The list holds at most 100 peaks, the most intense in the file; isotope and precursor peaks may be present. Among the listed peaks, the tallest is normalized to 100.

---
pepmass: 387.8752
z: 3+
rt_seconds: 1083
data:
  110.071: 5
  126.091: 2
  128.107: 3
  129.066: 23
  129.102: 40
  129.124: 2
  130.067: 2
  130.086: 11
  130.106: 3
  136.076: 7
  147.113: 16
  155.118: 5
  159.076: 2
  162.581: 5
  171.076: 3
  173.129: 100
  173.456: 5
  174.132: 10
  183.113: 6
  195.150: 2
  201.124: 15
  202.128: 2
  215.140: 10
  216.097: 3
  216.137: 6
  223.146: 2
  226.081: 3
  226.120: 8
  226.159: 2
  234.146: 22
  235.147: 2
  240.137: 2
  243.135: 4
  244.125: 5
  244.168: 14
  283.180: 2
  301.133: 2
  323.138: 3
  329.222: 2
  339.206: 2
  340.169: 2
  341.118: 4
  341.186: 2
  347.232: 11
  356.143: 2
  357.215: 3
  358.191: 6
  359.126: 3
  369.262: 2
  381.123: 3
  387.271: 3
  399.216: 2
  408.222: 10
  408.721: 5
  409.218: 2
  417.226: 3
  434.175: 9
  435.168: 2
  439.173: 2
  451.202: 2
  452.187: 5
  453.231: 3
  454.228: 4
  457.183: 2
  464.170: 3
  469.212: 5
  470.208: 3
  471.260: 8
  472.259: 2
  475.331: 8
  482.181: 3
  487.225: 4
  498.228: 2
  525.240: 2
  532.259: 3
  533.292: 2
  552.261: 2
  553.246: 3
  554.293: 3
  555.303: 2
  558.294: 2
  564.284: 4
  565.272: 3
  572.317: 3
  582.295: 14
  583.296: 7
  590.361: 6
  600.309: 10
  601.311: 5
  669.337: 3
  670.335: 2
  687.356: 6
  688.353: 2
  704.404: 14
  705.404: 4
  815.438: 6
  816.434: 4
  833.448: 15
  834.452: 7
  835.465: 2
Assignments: 147.113 y_1 +K | 234.146 y_2 +S | 347.232 y_3 +I | 475.331 y_4 +K | 590.361 y_5 +D | 704.404 y_6 +N | 833.448 y_7 +E | 417.226 y_7^2+ | 129.066 b_2 +GA | 216.097 b_3 +S | 129.102 y_1-H2O | 130.086 y_1-NH3 | 216.137 y_2-H2O | 329.222 y_3-H2O | 687.356 y_6-NH3 | 815.438 y_7-H2O | 408.222 y_7-H2O^2+ | 357.215 internal-DKI | 359.126 internal-END | 471.260 internal-NDKI | 130.067 b_2 isotope | 235.147 y_2 isotope | 408.721 y_7-H2O^2+ isotope | 409.218 y_7-H2O^2+ 2nd isotope | 472.259 internal-NDKI isotope | 688.353 y_6-NH3 isotope | 705.404 y_6 isotope | 834.452 y_7 isotope
Sequence: GASLENDKISK (confidence 99%)
Modifications: none
Formula: C48H84N14O19
Mass error: +0.0 ppm
Intensity explained: 38%
Backbone bonds with an ion: 9 of 10
Protein: Fructose-1,6-bisphosphatase (glpX, D5RCD7)
Protein's organism: Fusobacterium nucleatum

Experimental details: Sample species: Fusobacterium nucleatum subsp. nucleatum ATCC 23726. Recorded for this sample: strain: ATCC 23726. Proteins were digested with trypsin. Fragmentation: HCD; instrument: Orbitrap Fusion.